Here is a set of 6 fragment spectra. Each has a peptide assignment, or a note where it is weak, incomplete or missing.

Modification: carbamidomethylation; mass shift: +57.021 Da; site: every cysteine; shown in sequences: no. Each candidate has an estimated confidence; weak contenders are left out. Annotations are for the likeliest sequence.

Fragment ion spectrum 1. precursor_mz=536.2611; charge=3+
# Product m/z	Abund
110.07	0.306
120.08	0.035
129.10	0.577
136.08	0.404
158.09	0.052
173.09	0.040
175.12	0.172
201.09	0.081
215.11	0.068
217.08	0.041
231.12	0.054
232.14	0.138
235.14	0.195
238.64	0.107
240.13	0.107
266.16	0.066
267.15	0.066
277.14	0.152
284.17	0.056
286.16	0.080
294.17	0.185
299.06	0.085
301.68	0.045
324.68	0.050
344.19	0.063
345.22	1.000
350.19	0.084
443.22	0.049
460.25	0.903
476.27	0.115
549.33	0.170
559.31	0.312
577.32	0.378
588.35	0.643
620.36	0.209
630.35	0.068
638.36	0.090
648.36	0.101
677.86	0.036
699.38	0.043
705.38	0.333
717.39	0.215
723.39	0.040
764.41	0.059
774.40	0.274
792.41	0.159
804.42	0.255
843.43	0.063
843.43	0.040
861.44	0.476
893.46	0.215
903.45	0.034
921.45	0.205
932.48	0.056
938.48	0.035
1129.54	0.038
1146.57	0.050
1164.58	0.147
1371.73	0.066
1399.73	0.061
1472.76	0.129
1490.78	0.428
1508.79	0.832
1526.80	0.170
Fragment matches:
- 175.12: y1
- 232.14: y2
- 345.22: y3
- 460.25: y4
- 588.35: y5
- 717.39: y6
- 804.42: y7
- 861.44: y8
- 932.48: y9
- 294.17: b2
- 158.09: y1-NH3
- 215.11: y2-NH3
- 443.22: y4-NH3
- 286.16: y5-NH3 2+
- 699.38: y6-H2O
- 350.19: y6-H2O 2+
- 843.43: y8-H2O
- 1371.73: y13-H3PO4
- 277.14: b2-NH3
- 476.27: b4-H3PO4
- 238.64: b4-H3PO4 2+
- 577.32: b5-H3PO4
- 648.36: b6-H3PO4
- 324.68: b6-H3PO4 2+
- 705.38: b7-H3PO4
- 792.41: b8-H3PO4
- 921.45: b9-H3PO4
- 1164.58: b11-H3PO4
- 173.09: TA internal
- 217.08: SE internal
- 110.07: imm H
Putative peptide: HRLS[Phospho]TAGSEKDLGR (prob. 0.95)
Error: -0.6 ppm
Protein's organism: Exaiptasia diaphana

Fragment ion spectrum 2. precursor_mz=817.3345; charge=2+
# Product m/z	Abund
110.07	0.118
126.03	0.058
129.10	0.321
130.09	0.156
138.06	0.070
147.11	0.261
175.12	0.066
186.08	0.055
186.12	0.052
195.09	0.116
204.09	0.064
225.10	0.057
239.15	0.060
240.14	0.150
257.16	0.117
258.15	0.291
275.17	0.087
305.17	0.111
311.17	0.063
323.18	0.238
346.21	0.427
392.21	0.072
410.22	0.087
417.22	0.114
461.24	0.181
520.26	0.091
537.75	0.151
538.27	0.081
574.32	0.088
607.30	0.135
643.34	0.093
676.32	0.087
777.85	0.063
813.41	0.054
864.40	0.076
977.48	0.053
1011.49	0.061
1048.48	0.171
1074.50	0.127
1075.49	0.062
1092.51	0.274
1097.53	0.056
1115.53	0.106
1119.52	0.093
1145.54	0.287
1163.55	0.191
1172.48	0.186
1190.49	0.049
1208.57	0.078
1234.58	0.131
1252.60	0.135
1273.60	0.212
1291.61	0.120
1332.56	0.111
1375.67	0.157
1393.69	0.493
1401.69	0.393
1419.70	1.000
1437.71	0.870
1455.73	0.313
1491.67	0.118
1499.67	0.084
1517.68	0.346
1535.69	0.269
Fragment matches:
- 147.11: y1
- 275.17: y2
- 346.21: y3
- 461.24: y4
- 574.32: y5
- 186.12: b2
- 323.18: b3
- 410.22: b4
- 538.27: b5
- 129.10: y1-H2O
- 130.09: y1-NH3
- 257.16: y2-H2O
- 258.15: y2-NH3
- 643.34: y6-H3PO4
- 305.17: b3-H2O
- 392.21: b4-H2O
- 520.26: b5-H2O
- 607.30: b6-H3PO4
- 1190.49: b11-H3PO4
- 110.07: imm H
Putative peptide: KGHSQS[Phospho]STS[Phospho]LDAQK (prob. 0.50); alternatively KGHSQSS[Phospho]TS[Phospho]LDAQK (prob. 0.15); alternatively KGHSQS[Phospho]S[Phospho]TSLDAQK (prob. 0.10); alternatively KGHSQSST[Phospho]S[Phospho]LDAQK (prob. 0.10)
The site of the modification is ambiguous.
Protein's organism: Exaiptasia diaphana

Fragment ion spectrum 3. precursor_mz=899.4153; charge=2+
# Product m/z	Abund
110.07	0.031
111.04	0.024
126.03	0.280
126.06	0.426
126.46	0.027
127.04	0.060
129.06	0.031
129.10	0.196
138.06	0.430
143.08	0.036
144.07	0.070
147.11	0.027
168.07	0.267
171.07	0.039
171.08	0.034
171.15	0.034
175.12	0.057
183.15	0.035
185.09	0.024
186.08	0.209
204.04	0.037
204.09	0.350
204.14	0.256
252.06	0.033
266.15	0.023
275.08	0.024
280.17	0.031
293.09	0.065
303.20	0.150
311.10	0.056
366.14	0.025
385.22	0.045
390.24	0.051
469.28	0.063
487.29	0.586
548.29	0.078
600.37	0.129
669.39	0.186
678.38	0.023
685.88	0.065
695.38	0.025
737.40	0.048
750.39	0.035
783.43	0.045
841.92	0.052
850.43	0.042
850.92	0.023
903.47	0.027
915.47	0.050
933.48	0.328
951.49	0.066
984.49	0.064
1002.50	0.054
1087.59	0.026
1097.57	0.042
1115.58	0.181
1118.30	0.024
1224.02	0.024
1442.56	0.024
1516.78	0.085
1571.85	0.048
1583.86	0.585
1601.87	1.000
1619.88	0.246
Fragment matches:
- 147.11: y1
- 204.14: y2
- 303.20: y3
- 390.24: y4
- 487.29: y5
- 600.37: y6
- 385.22: b3
- 548.29: b4
- 129.10: y1-H2O
- 469.28: y5-H2O
- 669.39: y7-H3PO4
- 933.48: b8-H3PO4
- 850.43: precursor-H3PO4 2+
Putative peptide: LDRYSS[Phospho]TKS[Phospho]LPSVGK (prob. 0.55); alternatively LDRYS[Phospho]STKS[Phospho]LPSVGK (prob. 0.35); alternatively LDRYSST[Phospho]KS[Phospho]LPSVGK (prob. 0.10)
The site of the modification is ambiguous.
Protein's organism: Exaiptasia diaphana

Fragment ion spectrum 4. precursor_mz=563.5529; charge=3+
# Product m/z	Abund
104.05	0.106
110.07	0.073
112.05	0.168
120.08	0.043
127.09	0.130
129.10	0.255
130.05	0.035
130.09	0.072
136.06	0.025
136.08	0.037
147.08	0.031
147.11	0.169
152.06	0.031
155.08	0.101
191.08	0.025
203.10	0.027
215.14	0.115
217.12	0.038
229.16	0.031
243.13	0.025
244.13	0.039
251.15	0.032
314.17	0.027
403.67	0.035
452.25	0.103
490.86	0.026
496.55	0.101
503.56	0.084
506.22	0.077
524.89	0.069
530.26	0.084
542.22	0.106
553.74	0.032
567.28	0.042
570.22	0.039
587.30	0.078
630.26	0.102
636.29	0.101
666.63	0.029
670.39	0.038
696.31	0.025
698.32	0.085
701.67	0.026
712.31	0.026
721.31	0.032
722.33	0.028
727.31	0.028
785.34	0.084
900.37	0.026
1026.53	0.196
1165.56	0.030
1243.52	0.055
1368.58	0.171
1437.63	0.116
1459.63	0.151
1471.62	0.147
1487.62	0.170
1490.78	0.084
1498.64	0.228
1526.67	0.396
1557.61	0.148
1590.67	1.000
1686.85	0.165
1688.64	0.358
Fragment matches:
- 147.11: y1
- 452.25: y4
- 567.28: y5
- 698.32: y6
- 785.34: y7
- 900.37: y8
- 129.10: y1-H2O
- 130.09: y1-NH3
- 553.74: y10-H3PO4 2+
- 1243.52: y11-H3PO4
- 403.67: b7-H3PO4 2+
- 570.22: b10-H3PO4 2+
- 542.22: precursor-CH4SO 3+
- 1688.64: precursor
- 104.05: imm M
- 110.07: imm H
- 120.08: imm F
Putative peptide: M[Oxidation]SLHS[Phospho]HDSMDFSAK (prob. 0.95); alternatively M[Oxidation]S[Phospho]LHSHDSMDFSAK (prob. 0.05)
The site of the modification is ambiguous.
Error: -0.2 ppm

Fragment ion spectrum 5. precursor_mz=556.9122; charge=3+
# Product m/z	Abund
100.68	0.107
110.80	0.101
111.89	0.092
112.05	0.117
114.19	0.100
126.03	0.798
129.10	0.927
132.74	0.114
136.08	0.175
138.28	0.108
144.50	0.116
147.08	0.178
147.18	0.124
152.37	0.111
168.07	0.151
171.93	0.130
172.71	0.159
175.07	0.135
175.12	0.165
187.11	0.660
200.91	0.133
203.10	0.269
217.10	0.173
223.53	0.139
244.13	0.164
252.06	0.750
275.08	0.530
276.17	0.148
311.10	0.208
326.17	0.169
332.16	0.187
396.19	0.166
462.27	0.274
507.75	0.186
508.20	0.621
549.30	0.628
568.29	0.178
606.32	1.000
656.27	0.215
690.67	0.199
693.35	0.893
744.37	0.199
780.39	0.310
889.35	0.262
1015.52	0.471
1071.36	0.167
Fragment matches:
- 175.12: y1
- 276.17: y2
- 462.27: y4
- 549.30: y5
- 606.32: y6
- 693.35: y7
- 780.39: y8
- 889.35: b8
- 332.16: b7-H3PO4 2+
- 396.19: b8-H3PO4 2+
- 136.08: imm Y
Putative peptide: KYTS[Phospho]SGGQSSGSSVTR (prob. 0.40); alternatively KYTSS[Phospho]GGQSSGSSVTR (prob. 0.40); alternatively KYT[Phospho]SSGGQSSGSSVTR (prob. 0.15)
The site of the modification is ambiguous.
Protein's organism: Exaiptasia diaphana

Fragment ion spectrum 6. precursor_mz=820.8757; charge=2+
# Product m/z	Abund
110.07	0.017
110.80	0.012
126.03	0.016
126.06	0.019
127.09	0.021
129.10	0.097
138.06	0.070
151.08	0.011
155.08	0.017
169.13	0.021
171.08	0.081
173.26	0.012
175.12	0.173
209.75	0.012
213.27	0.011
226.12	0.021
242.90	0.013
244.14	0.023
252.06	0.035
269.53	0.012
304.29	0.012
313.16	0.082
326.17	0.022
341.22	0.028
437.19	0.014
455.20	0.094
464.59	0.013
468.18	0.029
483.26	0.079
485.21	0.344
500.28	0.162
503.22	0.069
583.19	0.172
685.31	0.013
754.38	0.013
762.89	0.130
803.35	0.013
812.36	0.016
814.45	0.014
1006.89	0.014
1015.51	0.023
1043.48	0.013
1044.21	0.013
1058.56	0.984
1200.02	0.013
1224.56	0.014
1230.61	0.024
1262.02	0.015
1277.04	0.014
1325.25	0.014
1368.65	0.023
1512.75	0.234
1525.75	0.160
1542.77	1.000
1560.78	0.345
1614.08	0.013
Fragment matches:
- 175.12: y1
- 500.28: y4
- 814.45: y7
- 1058.56: y9
- 1230.61: y11
- 244.14: b2
- 583.19: b5
- 483.26: y4-NH3
- 313.16: b3-H3PO4
- 485.21: b5-H3PO4
- 1043.48: b10-H3PO4
- 1368.65: b13-H3PO4
- 812.36: precursor-NH3 2+
- 326.17: PVE internal
Putative peptide: RSS[Phospho]GDPFNTVPVER (prob. 0.85); alternatively RS[Phospho]SGDPFNTVPVER (prob. 0.05)
The site of the modification is ambiguous.
Error: +0.8 ppm
Protein's organism: Exaiptasia diaphana

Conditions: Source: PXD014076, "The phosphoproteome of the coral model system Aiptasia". Organism of origin: Exaiptasia diaphana. The peptides come from proteins digested with trypsin. Multiply charged fragments may be listed at their singly charged m/z, since the data were charge-deconvoluted.